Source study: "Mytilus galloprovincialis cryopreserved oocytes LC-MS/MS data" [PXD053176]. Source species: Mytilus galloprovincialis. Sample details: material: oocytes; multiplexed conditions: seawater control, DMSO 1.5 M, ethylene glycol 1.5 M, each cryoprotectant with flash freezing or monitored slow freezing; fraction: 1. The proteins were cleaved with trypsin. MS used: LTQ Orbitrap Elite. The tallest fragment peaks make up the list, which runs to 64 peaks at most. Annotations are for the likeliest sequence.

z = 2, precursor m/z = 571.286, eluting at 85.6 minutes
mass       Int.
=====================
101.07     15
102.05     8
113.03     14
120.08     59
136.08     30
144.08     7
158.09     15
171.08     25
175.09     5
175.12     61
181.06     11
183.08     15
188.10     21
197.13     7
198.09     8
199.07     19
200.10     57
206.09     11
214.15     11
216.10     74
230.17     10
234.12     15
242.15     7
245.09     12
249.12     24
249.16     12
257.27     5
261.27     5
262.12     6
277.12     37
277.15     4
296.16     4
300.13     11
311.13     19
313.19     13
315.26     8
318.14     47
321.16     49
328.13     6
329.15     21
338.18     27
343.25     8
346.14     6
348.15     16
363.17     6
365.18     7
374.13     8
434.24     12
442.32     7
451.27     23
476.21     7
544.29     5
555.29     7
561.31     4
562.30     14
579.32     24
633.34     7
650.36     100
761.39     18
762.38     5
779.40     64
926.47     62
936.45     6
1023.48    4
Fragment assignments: 175.12 = y1 | 338.18 = y2 | 451.27 = y3 | 579.32 = y4 | 650.36 = y5 | 779.40 = y6 | 926.47 = y7 | 216.10 = b2 | 363.17 = b3 | 158.09 = y1-NH3 | 321.16 = y2-NH3 | 434.24 = y3-NH3 | 562.30 = y4-NH3 | 633.34 = y5-NH3 | 761.39 = y6-H2O | 762.38 = y6-NH3 | 1023.48 = y8-NH3 | 198.09 = b2-H2O | 199.07 = b2-NH3 | 346.14 = b3-NH3 | 188.10 = a2 | 200.10 = internal-AQ | 214.15 = internal-QI-CO | 234.12 = internal-NF-CO | 242.15 = internal-QI | 249.12 = internal-FE-CO | 249.16 = internal-IY-CO | 262.12 = internal-NF | 277.12 = internal-FE | 277.15 = internal-IY | 311.13 = internal-EAQ-H2O | 313.19 = internal-AQI | 329.15 = internal-EAQ | 348.15 = internal-FEA | 476.21 = internal-FEAQ | 101.07 = imm. Q | 102.05 = imm. E | 120.08 = imm. F | 136.08 = imm. Y
Assignment: TNFEAQIYR [0.99]
Calculated monoisotopic mass: 1140.5564 Da | Share of listed intensity explained: 79% | Bond coverage: 7 of 8 | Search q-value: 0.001 | Neutral mass: 1140.557 Da